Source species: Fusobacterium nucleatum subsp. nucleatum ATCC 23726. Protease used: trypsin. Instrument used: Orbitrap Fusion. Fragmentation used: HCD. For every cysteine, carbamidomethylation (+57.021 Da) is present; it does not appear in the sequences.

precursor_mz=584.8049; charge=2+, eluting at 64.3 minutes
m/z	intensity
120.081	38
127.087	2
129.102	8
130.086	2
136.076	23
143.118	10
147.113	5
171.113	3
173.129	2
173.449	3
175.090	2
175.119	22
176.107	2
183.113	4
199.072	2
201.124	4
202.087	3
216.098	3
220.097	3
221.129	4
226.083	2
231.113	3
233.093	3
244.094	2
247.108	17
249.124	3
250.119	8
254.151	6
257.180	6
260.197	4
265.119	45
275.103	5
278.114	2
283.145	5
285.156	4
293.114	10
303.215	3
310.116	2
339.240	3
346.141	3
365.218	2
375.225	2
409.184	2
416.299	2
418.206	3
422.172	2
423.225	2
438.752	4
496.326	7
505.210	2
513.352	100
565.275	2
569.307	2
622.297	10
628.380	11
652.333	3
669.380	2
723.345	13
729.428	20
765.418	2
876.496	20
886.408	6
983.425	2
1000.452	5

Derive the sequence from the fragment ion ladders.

The precursor at m/z 584.8049 with charge 2+ has a neutral mass of 1167.595 Da.

y ladder, starting at 19.018 for water plus a proton, read from the C-terminus:
y1 175.119: +156.101 = R
y2 303.215: +128.096 = K
y3 416.299: +113.084 = L/I
y4 513.352: +97.053 = P
y5 628.380: +115.028 = D
y6 729.428: +101.048 = T
y7 876.496: +147.068 = F
MH+ exceeds the last y ion by 292.11, corresponding to a gap that fits E + Y (order open)

Reading, N- to C-terminus: <gap 292.11>FTDPLKR (unresolved stretches are given as masses). L = Leu or Ile.

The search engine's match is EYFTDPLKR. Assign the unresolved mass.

Gap 292.11 -> EY (292.106)
Peptide mass: 1167.592 Da (calculated).

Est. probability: 99%
Fragment matches: 175.119 -> y1 +R, 303.215 -> y2 +K, 416.299 -> y3 +L, 513.352 -> y4 +P, 257.180 -> y4++, 628.380 -> y5 +D, 729.428 -> y6 +T, 365.218 -> y6++, 876.496 -> y7 +F, 438.752 -> y7++, 293.114 -> b2 +EY, 496.326 -> y4-NH3, 275.103 -> b2-H2O, 422.172 -> b3-H2O, 265.119 -> a2, 221.129 -> internal FT-CO, 231.113 -> internal FT-H2O, 249.124 -> internal FT, 339.240 -> internal PLK, 120.081 -> immonium F, 136.076 -> immonium Y
Likely co-fragmented peptide: GINYTGFGADR (2+, m/z 585.78): 171.113 -> b2, 285.156 -> b3, 418.206 -> y4, 565.275 -> y5, 622.297 -> y6, 723.345 -> y7, 886.408 -> y8, 1000.452 -> y9